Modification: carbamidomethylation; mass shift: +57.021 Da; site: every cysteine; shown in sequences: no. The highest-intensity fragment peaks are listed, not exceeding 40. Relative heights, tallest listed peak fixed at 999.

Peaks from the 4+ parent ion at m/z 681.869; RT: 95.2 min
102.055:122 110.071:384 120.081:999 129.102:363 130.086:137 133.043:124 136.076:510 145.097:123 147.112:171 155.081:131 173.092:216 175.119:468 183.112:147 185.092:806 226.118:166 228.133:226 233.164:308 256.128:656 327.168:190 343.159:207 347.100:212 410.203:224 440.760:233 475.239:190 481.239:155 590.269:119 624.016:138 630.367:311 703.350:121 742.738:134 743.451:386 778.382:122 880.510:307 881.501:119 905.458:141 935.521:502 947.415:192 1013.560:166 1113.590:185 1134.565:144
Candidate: [Acetyl]-AAAATAAEGVPSRGPPGEVIHLNVGGKR (0.90)
Calculated mass: 2723.4467 Da | Explained intensity: 57% | Cleavages seen: 10 of 27 | Protein match: SH3KBP1-binding protein 1 (SHKBP1, Q8TBC3) | Taxon: Homo sapiens | Order not shown by the fragments: A1-A2, T5-A6, A7-E8, G9-V10, P11-I20, N23-K27
Marked peaks:
102.055 122 imm(E)
110.071 384 imm(H)
120.081 999 n/a
129.102 363 n/a
130.086 137 n/a
133.043 124 n/a
136.076 510 n/a
145.097 123 int(AT-28)
147.112 171 n/a
155.081 131 int(GP)
173.092 216 int(AT)
175.119 468 y_1
183.112 147 n/a
185.092 806 b_2
226.118 166 n/a
228.133 226 a_3
233.164 308 n/a
256.128 656 b_3
327.168 190 b_4
343.159 207 n/a
347.100 212 n/a
410.203 224 b_5-18
440.760 233 y_8^2+
475.239 190 n/a
481.239 155 b_6-18
590.269 119 n/a
624.016 138 y_18^3+
630.367 311 y_6
703.350 121 n/a
742.738 134 y_22^3+
743.451 386 y_7
778.382 122 n/a
880.510 307 y_8
881.501 119 n/a
905.458 141 n/a
935.521 502 y_18^2+
947.415 192 n/a
1013.560 166 y_20^2+
1113.590 185 y_22^2+
1134.565 144 n/a

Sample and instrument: Origin (species): Homo sapiens. Conditions of this sample: strain: primary human umbilical vein endothelial cells (HUVEC); material: cells; extract: nuclear protein fraction; treatment: untreated control; method: Q Exactive, data-dependent label-free. Digest: trypsin. Ion dissociation was performed by HCD.